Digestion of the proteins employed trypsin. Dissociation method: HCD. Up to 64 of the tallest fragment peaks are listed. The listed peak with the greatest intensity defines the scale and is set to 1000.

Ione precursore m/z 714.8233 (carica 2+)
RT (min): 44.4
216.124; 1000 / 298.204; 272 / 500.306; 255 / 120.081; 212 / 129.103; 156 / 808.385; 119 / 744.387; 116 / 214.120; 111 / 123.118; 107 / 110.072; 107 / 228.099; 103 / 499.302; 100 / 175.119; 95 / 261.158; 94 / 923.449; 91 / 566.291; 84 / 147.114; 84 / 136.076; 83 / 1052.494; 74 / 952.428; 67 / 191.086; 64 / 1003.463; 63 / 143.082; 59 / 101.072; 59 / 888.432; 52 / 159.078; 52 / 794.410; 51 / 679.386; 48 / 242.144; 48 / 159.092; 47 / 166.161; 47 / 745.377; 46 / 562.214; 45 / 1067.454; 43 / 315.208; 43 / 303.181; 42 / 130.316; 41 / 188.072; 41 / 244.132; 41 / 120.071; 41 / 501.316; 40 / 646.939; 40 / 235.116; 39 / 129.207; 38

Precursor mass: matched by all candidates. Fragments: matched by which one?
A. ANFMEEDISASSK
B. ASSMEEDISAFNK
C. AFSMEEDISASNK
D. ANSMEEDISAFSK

Candidate B, ASSMEEDISAFNK.

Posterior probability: 99%
Annotation:
120.081 → Imm-F
129.103 → y1-H2O
147.114 → y1
159.078 → b2
228.099 → b3-H2O
244.132 → y2-NH3
261.158 → y2
566.291 → y5
679.386 → y6
794.410 → y7
923.449 → y8
1052.494 → y9